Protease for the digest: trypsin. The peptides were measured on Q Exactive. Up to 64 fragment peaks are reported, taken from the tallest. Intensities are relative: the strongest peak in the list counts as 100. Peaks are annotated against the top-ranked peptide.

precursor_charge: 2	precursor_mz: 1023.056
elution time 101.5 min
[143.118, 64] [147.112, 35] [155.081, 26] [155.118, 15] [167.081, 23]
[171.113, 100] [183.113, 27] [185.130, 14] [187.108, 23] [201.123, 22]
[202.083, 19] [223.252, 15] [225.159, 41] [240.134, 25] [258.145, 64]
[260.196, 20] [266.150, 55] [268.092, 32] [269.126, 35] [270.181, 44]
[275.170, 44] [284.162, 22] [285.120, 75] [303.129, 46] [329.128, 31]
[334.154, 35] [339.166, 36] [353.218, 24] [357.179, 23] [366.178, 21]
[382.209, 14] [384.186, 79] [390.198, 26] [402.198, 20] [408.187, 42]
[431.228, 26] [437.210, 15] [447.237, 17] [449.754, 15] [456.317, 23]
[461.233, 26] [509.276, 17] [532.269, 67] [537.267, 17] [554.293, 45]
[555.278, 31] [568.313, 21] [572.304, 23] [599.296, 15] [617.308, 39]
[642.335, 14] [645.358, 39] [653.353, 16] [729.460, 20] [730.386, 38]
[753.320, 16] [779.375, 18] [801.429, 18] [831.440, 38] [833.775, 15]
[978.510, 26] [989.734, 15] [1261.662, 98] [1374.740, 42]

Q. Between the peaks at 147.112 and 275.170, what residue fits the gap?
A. The step is 128.058; glutamine (Q) has residue mass 128.059 and matches it.

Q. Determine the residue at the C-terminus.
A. Lysine, i.e. K.

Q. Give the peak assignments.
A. 143.12 -> a2, 147.11 -> y1, 171.11 -> b2, 183.11 -> internal TV-H2O, 185.13 -> internal IA, 187.11 -> internal VS, 201.12 -> internal TV, 202.08 -> internal SN, 258.15 -> y2-NH3, 266.15 -> internal PSV-H2O, 270.18 -> b3, 275.17 -> y2, 284.16 -> internal PSV, 285.12 -> internal SNT-H2O, 303.13 -> internal SNT, 334.15 -> internal FW, 390.20 -> y3, 402.20 -> internal VSNT, 431.23 -> internal PSVF, 447.24 -> internal FWI, 461.23 -> y4, 532.27 -> y5, 554.29 -> b6-H2O, 555.28 -> b6-NH3, 572.30 -> b6, 617.31 -> internal PSVFW, 645.36 -> y6, 653.35 -> b7-H2O, 831.44 -> y7, 978.51 -> y8, 1261.66 -> y11, 1374.74 -> y12

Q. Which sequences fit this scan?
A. AVVSNTVIPSVFWIAADQK, 99%

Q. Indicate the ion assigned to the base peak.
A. m/z 171.113: b2, the first 2 residues (AV), charge 1+.

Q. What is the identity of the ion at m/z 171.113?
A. The ion b2 accounts for m/z 171.113: the first 2 residues (AV), charge 1+.

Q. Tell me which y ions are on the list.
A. y1, y2, y3, y4, y5, y6, y7, y8, y11 and y12.

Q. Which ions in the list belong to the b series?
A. b2, b3 and b6.